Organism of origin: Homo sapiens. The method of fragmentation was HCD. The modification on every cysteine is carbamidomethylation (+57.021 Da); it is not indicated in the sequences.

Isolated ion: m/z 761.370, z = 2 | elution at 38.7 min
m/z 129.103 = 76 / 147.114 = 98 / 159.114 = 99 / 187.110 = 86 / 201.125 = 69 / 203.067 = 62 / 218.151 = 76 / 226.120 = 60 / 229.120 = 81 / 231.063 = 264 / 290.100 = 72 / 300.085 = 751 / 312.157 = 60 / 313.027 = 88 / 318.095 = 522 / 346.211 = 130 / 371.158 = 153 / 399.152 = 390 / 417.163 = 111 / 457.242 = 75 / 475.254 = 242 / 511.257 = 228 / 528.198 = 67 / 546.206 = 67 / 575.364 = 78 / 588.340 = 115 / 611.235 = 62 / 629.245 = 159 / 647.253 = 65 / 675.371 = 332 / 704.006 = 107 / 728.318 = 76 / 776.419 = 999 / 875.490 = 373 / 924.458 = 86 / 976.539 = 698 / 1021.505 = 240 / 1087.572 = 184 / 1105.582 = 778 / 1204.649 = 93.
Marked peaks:
129.103	y1-18
147.114	y1
159.114	SV-28 internal
187.110	SV internal
201.125	y2-17
203.067	a2
218.151	y2
229.120	VE internal
231.063	b2
290.100	a3
300.085	b3-18
318.095	b3
346.211	y3
399.152	b4-18
417.163	b4
457.242	y4-18
475.254	y4
528.198	b5-18
546.206	b5
588.340	y5
629.245	b6-18
647.253	b6
675.371	y6
728.318	b7-18
776.419	y7
875.490	y8
976.539	y9
1087.572	y10-18
1105.582	y10
1204.649	y11
Putative IDs:
#1 DDSVETVTSIEQAK, probability 99%
Explained intensity: 86% | From protein: Protein farnesyltransferase subunit beta (FNTB, P49356) | Residues: 37-50 | Neutral mass: 1520.725 Da | Stretches of unproven order: none